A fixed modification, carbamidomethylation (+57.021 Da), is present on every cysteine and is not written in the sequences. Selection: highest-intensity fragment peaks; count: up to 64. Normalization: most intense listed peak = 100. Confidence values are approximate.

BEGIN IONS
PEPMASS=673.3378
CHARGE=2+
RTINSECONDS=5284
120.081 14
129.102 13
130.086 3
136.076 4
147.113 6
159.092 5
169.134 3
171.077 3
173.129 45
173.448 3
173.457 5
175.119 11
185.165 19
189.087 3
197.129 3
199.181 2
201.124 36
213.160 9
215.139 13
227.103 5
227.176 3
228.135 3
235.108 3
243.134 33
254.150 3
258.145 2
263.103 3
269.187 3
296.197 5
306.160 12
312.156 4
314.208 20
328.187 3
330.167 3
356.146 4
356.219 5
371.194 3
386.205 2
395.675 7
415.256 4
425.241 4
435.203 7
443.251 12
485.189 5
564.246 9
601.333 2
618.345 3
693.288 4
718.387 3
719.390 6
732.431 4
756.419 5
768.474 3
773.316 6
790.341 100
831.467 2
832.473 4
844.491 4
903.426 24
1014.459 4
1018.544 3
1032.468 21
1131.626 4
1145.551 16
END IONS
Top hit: SILEIPEEEMR
Confidence: very high
Other candidates: none
Elemental formula: C57H96N14O21S
Precursor neutral mass: 1344.661 Da
Matched peaks: a_2 173.13 | y_1 175.12 | int(IL-CO) 199.18 | b_2 201.12 | int(LE-CO) 215.14 | int(PE) 227.10 | int(IL) 227.18 | int(LE) 243.13 | b_3-H2O 296.20 | y_2 306.16 | b_3 314.21 | int(PEE) 356.15 | int(ILE) 356.22 | y_6 2+ 395.68 | a_4 415.26 | b_4-H2O 425.24 | y_3 435.20 | b_4 443.25 | int(PEEE) 485.19 | y_4 564.25 | y_5 693.29 | y_6-NH3 773.32 | y_6 790.34 | y_7 903.43 | y_8-H2O 1014.46 | y_8 1032.47 | y_9 1145.55

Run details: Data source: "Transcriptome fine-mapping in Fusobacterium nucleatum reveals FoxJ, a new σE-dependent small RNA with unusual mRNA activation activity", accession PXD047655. Species of origin: Fusobacterium nucleatum subsp. nucleatum ATCC 23726. Sample conditions: strain: ATCC 23726; material: cells; genome: NZ_CP028109.1. The digestion used trypsin. These are HCD spectra acquired on Orbitrap Fusion.